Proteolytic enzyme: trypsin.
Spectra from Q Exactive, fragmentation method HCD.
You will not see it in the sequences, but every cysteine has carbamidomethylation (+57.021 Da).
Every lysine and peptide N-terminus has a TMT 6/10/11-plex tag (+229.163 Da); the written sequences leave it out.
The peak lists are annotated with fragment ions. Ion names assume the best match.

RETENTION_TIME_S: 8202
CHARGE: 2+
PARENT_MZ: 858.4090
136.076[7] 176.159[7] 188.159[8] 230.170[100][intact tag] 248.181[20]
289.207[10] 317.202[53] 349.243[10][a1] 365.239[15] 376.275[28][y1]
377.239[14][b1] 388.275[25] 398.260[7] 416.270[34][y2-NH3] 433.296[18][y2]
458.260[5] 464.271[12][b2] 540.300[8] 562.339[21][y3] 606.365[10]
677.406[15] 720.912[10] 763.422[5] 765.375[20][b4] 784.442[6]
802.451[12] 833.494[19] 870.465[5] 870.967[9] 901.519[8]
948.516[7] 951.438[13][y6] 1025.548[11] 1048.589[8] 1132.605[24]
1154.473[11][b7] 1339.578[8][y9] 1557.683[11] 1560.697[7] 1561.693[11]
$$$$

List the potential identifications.
FSWDNCDEGK, probability 99%

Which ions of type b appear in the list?
b1, b2, b4 and b7.

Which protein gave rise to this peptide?
Ganglioside GM2 activator (GM2A, P17900), residues 34 to 43.